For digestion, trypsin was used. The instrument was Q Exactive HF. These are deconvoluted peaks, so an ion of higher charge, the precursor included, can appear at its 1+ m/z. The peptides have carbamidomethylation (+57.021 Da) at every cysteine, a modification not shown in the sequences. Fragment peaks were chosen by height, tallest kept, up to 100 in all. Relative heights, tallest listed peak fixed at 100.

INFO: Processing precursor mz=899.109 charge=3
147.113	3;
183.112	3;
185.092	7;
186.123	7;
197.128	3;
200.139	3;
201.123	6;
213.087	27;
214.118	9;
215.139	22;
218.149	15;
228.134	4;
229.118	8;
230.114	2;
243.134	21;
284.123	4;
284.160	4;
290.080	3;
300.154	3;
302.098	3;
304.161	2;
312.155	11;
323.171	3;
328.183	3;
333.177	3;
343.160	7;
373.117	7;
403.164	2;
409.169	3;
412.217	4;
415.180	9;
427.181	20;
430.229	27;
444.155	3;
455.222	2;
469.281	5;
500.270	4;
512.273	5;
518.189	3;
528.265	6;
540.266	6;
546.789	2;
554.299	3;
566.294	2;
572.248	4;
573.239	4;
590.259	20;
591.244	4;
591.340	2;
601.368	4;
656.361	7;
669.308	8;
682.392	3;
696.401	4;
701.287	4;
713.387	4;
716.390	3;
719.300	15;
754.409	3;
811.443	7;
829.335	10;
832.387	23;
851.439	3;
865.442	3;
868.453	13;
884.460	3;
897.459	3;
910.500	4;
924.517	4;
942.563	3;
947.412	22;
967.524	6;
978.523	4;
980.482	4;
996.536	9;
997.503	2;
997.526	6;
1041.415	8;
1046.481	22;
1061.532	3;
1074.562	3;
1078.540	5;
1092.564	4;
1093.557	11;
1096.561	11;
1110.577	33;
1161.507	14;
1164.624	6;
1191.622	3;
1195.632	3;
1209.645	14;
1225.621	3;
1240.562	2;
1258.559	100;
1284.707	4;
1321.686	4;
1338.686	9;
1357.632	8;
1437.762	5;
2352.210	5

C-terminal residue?
K = lysine.

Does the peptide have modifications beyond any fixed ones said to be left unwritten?
No, nothing to report.

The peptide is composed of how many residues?
25 residues in total.

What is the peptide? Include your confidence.
LEGDLKGPSVNVEVPDVDLECPDAK
Reliability: 99%

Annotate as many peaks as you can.
147.113 -> y1, 218.149 -> y2, 333.177 -> y3, 430.229 -> y4, 590.259 -> y5, 719.300 -> y6, 832.387 -> y7, 947.412 -> y8, 1046.481 -> y9, 1161.507 -> y10, 1258.559 -> y11, 1357.632 -> y12, 243.134 -> b2, 300.154 -> b3, 415.180 -> b4, 528.265 -> b5, 656.361 -> b6, 713.387 -> b7, 897.459 -> b9, 996.536 -> b10, 1110.577 -> b11, 1209.645 -> b12, 1338.686 -> b13, 1437.762 -> b14, 200.139 -> y2-H2O, 201.123 -> y2-NH3, 412.217 -> y4-H2O, 572.248 -> y5-H2O, 573.239 -> y5-NH3, 701.287 -> y6-H2O, 978.523 -> b10-H2O, 1092.564 -> b11-H2O, 1093.557 -> b11-NH3, 546.789 -> b11-H2O^2+, 215.139 -> a2, 500.270 -> a5, 185.092 -> int(PS), 186.123 -> int(KG), 197.128 -> int(VP), 213.087 -> int(PD), 214.118 -> int(VN), 229.118 -> int(DL), 284.123 -> int(PDA), 284.160 -> int(PSV), 290.080 -> int(EC), 302.098 -> int(EGD), 312.155 -> int(VPD), 343.160 -> int(NVE), 373.117 -> int(CPD), 403.164 -> int(LEC), 427.181 -> int(PDVD), 444.155 -> int(CPDA), 518.189 -> int(DLEC), 540.266 -> int(PDVDL), 669.308 -> int(PDVDLE)

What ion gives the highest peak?
The peak at m/z 1258.559 comes from y11, that is, the last 11 residues (PDVDLECPDAK), charge 1+.

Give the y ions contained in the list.
y1, y2, y3, y4, y5, y6, y7, y8, y9, y10, y11 and y12.

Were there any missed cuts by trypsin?
Yes, 1: after K6.